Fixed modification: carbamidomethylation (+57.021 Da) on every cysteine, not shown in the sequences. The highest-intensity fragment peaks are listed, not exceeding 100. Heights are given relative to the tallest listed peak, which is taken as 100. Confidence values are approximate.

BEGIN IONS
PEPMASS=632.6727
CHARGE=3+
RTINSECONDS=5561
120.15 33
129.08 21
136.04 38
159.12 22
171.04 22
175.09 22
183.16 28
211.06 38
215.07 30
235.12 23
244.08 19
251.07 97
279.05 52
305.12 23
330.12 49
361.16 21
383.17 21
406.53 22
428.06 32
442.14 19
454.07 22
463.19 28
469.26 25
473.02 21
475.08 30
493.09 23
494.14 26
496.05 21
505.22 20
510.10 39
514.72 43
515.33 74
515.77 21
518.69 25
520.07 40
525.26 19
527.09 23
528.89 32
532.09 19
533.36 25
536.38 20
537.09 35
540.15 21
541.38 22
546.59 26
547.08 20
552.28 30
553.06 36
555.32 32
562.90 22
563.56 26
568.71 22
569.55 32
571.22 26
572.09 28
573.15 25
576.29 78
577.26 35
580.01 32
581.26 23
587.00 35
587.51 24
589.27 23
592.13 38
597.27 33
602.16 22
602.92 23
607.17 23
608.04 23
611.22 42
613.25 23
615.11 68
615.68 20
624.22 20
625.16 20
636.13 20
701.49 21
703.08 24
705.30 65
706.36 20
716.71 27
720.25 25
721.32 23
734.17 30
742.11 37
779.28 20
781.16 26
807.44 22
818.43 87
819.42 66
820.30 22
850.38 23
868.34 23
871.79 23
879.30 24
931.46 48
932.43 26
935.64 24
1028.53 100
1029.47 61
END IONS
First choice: DYLTDLFPIIELGTSAK [50%]; else DYLTDLFPILELGTSAK [50%]
Ion assignments for the leading candidate:
mz,ion
1028.53,y10
251.07,a2
818.43,y8
576.29,y6
705.30,y7
1029.47,y10 M+1
279.05,b2
931.46,y9
514.72,y10++
136.04,immonium Y
577.26,y6 M+1
120.15,immonium F
463.19,y5
932.43,y9 M+1
850.38,b7-H2O
868.34,b7
305.12,y3
493.09,b4
129.08,y1-H2O
706.36,y7 M+1

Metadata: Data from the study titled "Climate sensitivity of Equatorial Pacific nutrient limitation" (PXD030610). Sample details: organism: marine plankton community; material: filtered near-surface seawater particles. Protein digestion was performed with trypsin. Note that the instrument was Orbitrap Fusion. Fragment tolerance: 0.5 m/z.